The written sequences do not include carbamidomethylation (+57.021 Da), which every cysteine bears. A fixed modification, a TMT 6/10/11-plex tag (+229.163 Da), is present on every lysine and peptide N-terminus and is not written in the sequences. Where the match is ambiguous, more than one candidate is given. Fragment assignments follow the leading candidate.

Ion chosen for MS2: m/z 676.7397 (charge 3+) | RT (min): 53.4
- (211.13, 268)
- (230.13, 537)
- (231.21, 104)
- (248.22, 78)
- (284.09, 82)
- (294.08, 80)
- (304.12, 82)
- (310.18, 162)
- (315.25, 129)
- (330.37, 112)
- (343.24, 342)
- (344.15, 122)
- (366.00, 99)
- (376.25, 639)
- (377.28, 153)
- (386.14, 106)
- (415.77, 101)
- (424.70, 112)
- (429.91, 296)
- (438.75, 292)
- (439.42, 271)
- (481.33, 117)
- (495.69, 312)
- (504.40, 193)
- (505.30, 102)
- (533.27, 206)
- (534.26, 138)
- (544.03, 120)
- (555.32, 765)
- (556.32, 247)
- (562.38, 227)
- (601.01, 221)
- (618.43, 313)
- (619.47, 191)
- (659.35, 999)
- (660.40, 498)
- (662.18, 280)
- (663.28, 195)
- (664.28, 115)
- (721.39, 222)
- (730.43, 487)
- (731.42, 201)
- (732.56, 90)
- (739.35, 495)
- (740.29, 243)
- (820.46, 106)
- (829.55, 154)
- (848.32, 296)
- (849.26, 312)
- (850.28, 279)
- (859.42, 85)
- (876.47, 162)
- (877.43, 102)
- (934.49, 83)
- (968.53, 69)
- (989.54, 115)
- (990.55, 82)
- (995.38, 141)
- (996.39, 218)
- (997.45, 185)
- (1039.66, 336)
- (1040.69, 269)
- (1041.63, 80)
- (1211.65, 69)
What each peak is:
y1 +K	376.25
y2 +W	562.38
y3 +P	659.35
y3++	330.37
y4 +A	730.43
y5 +V	829.55
y7 +PL	1039.66
b1 +I	343.24
b3 +PD	555.32
b5 +PS	739.35
b6 +H	876.47
b6++	438.75
b7 +L	989.54
b7++	495.69
b8++ +P	544.03
b5-H2O	721.39
a1	315.25
y1 iso1	377.28
b3 iso1	556.32
y3 iso1	660.40
y4 iso1	731.42
b5 iso1	740.29
b6 iso1	877.43
b7 iso1	990.55
y7 iso1	1040.69
Peptide matches:
- IPDPSHLPLVAPWK - 99%
Mods: only the fixed ones
Elemental formula: C92[13C]8H156N20[15N]2O22
Share of listed intensity explained: 54%
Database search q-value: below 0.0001
Neutral mass: 2027.197 Da

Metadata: The origin of the sample is Mus musculus. Peptides were produced with trypsin as the protease. These spectra were measured on Orbitrap Eclipse. Fragments were measured at unit resolution, so match them within 0.5 m/z.